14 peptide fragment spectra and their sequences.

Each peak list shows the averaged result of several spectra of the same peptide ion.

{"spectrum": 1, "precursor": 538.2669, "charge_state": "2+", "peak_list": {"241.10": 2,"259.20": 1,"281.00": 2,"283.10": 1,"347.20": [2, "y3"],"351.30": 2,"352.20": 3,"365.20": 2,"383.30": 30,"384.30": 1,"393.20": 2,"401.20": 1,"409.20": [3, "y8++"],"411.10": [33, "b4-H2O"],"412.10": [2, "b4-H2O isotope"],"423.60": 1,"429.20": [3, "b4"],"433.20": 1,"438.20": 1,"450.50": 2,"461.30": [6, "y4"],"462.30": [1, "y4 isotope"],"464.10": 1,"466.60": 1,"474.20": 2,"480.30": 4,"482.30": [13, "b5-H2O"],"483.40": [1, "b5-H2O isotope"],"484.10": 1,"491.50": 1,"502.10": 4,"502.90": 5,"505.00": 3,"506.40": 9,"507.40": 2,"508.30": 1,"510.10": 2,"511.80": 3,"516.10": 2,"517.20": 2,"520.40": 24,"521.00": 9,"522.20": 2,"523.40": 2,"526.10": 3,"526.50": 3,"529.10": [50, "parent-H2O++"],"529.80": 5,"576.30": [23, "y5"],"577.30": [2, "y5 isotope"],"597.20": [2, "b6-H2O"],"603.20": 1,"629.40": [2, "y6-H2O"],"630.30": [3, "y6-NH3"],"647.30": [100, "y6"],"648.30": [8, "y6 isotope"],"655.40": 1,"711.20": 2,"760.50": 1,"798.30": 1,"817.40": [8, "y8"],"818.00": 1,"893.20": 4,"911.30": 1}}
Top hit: EEGIADNSLK (99%)

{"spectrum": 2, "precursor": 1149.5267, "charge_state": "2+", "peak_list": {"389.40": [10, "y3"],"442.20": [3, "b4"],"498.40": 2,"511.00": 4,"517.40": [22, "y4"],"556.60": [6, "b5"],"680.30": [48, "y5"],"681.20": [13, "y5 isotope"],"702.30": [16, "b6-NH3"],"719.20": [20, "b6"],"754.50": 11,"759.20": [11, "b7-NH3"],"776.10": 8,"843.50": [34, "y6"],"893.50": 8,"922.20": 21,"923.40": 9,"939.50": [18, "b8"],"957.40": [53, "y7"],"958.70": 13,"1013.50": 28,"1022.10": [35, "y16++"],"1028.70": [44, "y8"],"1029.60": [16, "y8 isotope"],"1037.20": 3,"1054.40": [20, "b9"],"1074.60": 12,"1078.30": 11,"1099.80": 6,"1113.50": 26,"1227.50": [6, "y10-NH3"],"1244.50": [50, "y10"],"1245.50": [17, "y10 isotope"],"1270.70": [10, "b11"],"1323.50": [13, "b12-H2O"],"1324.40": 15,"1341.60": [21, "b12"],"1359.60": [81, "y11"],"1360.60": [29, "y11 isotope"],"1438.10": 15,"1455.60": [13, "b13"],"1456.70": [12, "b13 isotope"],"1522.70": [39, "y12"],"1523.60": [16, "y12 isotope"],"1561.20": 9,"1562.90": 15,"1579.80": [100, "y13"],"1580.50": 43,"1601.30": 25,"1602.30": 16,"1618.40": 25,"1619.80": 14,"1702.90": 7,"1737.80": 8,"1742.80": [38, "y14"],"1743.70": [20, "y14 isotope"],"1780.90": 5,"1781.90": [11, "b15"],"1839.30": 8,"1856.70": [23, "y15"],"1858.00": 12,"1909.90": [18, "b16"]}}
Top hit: AALWNYGYDTDANYYQTIR (99%)

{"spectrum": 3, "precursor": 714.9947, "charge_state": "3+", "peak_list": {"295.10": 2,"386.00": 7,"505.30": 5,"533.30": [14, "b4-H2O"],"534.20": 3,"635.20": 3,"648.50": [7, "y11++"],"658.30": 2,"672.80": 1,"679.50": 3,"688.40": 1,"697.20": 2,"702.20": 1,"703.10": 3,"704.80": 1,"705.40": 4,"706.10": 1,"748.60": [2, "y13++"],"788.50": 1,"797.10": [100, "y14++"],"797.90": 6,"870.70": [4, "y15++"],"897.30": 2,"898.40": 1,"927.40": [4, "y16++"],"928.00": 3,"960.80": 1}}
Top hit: EC(+57.02)NFPSIC(+57.02)IHGGLPQEER (90%)

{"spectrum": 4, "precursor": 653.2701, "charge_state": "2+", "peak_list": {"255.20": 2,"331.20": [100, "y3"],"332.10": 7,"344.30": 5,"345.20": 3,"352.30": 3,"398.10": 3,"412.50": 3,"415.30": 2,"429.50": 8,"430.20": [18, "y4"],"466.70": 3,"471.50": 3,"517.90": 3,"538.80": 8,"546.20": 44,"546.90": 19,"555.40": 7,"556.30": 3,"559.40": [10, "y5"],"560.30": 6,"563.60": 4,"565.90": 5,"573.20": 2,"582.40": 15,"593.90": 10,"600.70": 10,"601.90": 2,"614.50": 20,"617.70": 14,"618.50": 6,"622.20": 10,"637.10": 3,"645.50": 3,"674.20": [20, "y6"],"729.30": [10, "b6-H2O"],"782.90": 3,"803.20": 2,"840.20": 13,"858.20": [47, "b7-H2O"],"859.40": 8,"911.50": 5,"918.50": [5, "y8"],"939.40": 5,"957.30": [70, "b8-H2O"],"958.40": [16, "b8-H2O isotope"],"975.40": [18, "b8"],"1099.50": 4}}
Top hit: EEEDEDEVPSK (99%)

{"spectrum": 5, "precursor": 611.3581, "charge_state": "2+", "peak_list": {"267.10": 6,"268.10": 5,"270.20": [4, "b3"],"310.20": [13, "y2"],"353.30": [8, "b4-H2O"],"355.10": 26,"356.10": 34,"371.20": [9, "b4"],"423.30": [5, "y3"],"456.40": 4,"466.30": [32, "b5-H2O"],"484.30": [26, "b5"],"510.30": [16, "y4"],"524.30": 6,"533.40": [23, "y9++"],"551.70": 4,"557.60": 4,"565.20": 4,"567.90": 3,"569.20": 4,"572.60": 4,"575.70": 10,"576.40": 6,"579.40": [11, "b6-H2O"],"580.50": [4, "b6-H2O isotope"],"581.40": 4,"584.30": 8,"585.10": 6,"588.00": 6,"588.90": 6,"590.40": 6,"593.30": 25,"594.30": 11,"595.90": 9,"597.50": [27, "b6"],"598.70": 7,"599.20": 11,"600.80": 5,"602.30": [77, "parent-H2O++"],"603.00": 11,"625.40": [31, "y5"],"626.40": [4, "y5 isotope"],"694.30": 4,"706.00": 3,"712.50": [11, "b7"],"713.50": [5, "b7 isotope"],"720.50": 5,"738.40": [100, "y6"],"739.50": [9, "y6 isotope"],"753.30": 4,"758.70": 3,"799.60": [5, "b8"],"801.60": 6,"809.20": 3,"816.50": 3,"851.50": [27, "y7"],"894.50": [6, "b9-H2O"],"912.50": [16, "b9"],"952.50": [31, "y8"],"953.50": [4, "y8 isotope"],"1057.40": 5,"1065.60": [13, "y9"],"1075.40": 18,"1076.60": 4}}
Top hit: GVLTLIDSLYK (99%)

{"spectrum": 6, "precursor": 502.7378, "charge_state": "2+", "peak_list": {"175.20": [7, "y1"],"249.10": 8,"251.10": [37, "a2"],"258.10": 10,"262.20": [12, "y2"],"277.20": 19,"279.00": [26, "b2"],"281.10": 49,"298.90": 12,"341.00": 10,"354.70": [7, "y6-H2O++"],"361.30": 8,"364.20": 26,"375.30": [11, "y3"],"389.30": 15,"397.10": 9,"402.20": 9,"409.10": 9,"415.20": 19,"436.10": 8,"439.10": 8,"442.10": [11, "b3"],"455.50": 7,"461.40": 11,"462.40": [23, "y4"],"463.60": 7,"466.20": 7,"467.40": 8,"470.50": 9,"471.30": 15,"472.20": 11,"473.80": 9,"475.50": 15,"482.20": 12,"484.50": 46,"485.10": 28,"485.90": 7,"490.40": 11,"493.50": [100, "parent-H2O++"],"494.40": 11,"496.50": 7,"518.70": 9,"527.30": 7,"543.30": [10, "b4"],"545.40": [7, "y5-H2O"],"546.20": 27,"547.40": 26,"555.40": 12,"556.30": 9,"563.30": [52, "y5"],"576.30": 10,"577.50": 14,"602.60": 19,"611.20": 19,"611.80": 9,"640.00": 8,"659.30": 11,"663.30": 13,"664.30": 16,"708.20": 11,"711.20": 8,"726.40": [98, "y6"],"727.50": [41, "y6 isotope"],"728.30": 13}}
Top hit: DYYTSLSR (99%)

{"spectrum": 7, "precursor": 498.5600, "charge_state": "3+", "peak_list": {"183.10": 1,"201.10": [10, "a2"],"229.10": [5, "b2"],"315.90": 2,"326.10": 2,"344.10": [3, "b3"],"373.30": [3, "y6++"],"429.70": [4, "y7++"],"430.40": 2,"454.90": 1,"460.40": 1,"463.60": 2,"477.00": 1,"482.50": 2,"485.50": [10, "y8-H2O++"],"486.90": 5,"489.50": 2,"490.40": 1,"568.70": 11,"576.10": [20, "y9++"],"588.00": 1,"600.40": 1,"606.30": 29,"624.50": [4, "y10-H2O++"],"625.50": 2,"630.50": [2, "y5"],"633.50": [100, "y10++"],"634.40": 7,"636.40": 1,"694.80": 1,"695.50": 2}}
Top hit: DLDYELDNGHFR (90%)

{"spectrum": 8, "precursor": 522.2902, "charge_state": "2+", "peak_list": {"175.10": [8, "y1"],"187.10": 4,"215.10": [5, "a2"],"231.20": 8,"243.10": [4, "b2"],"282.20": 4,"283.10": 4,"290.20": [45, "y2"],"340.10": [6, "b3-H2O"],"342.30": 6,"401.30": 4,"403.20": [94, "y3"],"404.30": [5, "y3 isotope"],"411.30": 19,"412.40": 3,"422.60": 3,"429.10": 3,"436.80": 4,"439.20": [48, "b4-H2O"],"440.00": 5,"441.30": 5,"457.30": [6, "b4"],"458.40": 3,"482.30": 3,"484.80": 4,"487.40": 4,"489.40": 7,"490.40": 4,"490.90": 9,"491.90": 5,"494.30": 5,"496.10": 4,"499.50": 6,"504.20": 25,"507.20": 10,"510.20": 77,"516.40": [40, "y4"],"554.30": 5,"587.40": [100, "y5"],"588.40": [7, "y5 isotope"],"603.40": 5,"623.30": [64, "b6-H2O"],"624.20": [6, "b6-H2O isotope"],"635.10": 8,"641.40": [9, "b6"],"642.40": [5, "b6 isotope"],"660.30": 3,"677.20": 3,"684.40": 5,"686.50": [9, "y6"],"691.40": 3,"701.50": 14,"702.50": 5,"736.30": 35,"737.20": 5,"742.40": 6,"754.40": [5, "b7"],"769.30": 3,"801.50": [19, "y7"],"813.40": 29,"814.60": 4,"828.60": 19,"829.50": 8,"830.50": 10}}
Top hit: ELDVALLDR (99%)

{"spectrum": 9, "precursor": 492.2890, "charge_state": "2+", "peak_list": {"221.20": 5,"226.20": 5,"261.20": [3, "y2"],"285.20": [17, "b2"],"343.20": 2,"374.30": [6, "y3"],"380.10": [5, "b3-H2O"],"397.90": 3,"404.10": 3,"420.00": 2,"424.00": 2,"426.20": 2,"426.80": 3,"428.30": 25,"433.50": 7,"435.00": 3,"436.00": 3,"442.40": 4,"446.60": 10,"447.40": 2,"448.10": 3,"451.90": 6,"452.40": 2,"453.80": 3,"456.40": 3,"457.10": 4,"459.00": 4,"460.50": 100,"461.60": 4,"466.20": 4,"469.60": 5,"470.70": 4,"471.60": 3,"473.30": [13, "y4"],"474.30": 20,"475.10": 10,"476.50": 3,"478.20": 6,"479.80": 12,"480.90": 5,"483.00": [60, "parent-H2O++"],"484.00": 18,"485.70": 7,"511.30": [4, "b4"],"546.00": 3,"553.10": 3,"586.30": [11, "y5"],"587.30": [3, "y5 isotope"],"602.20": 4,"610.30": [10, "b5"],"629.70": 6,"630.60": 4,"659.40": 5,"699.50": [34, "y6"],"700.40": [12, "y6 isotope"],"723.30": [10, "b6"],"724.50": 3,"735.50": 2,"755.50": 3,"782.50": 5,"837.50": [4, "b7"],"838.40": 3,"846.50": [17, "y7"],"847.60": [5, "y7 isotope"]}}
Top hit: HM(+15.99)ILVLNK (99%)

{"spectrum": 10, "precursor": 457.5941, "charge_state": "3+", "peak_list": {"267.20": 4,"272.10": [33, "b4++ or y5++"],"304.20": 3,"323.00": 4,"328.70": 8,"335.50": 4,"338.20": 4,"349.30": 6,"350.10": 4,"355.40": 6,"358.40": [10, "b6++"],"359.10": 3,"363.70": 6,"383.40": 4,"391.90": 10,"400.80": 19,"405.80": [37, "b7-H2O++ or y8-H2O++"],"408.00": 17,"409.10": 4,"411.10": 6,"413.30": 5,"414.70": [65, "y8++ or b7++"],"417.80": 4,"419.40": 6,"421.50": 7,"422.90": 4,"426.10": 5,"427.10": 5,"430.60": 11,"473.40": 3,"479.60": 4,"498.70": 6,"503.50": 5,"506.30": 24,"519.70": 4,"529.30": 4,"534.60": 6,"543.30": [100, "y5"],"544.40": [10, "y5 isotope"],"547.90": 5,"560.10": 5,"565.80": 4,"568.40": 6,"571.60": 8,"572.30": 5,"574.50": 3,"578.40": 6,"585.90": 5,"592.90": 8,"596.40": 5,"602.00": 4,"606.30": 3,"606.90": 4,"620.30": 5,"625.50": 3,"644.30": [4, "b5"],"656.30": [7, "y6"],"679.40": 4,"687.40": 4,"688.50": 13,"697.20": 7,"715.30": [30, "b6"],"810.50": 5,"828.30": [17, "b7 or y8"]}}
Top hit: EHIYTALPLVSK (95%)

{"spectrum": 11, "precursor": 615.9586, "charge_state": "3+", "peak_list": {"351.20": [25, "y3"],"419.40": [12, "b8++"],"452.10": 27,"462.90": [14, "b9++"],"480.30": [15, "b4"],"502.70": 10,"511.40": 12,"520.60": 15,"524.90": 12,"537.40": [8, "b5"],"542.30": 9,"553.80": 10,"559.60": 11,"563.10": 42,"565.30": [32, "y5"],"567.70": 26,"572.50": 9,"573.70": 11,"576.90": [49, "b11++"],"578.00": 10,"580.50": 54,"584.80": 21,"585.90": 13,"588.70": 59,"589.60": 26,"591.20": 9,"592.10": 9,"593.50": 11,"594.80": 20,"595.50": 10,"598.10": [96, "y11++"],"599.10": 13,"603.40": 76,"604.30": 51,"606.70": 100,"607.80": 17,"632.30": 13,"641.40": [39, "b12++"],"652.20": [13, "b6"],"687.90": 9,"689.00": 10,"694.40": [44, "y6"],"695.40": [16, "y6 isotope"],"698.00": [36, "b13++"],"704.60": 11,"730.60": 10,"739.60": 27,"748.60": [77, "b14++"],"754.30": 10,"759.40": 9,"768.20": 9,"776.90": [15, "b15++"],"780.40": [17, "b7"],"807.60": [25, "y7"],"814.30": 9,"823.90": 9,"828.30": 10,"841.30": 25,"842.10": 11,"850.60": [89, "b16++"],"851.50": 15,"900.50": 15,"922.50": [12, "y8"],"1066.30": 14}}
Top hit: HNEVGDQGSDLEITGFK (99%)

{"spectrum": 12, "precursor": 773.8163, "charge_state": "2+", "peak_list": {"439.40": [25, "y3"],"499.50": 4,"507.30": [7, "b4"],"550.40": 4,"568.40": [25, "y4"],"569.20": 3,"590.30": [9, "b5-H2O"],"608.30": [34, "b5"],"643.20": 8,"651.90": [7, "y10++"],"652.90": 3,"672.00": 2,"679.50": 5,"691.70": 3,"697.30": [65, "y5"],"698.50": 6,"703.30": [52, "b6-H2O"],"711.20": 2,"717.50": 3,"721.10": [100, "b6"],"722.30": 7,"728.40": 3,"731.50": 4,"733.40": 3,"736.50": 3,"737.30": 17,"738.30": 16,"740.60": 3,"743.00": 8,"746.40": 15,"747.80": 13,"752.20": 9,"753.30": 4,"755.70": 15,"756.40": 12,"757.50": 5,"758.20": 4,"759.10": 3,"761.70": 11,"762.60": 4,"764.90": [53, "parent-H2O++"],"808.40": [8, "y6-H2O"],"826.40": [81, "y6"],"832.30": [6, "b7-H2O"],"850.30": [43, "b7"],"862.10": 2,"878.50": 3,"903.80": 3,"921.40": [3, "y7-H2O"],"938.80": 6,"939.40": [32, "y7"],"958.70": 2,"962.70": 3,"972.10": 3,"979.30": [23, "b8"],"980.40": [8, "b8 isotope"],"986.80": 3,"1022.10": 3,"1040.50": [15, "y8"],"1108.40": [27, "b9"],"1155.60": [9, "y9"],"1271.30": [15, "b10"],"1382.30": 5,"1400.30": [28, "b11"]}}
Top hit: C(+39.99)TFDTLEEEYEK (99%)

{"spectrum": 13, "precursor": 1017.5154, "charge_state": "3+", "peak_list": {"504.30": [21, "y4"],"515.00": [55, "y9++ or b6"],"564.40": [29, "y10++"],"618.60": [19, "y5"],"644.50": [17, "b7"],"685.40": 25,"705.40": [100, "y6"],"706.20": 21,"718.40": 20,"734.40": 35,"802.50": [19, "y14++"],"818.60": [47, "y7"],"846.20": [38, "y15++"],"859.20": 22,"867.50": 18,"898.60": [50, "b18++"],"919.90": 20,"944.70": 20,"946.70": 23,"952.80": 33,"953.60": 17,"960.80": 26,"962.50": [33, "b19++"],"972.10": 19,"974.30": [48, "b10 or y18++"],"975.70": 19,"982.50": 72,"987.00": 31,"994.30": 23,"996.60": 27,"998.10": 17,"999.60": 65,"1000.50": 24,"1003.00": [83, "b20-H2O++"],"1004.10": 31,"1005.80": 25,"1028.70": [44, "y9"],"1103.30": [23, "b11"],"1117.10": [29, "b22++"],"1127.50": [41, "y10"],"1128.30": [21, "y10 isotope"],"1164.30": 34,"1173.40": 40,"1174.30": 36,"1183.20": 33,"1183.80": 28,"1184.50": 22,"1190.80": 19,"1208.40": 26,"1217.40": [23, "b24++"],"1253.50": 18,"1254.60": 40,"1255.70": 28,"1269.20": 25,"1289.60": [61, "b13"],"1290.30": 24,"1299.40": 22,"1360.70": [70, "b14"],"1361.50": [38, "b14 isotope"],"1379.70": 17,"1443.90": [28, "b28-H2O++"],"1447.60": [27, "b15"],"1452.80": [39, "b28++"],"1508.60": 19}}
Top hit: ALSSGVESQDESVASSNFQVPIISNPLFK (99%)

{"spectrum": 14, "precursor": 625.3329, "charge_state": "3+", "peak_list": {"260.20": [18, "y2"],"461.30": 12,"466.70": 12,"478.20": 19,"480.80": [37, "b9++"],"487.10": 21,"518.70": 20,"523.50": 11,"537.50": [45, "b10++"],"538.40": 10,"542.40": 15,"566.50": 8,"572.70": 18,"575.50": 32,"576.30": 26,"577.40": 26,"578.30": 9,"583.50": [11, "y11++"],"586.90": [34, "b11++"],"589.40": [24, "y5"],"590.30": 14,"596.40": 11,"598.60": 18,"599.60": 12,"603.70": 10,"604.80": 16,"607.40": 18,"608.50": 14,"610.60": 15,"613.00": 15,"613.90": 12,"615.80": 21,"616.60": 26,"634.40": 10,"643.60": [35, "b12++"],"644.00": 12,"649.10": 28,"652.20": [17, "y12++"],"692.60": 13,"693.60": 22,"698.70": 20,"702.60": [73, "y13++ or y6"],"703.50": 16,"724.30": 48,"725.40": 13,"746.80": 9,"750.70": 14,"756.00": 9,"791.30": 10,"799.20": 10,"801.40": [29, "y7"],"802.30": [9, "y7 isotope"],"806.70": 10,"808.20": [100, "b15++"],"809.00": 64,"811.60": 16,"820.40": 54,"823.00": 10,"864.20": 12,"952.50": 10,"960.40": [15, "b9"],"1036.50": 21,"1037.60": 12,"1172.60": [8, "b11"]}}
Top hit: C(+39.99)TLITHGGHLVLVDDLK (99%)

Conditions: The sample originates from Schizosaccharomyces pombe. Frag. method: CID. Expect fragment mass errors of up to 0.5 m/z.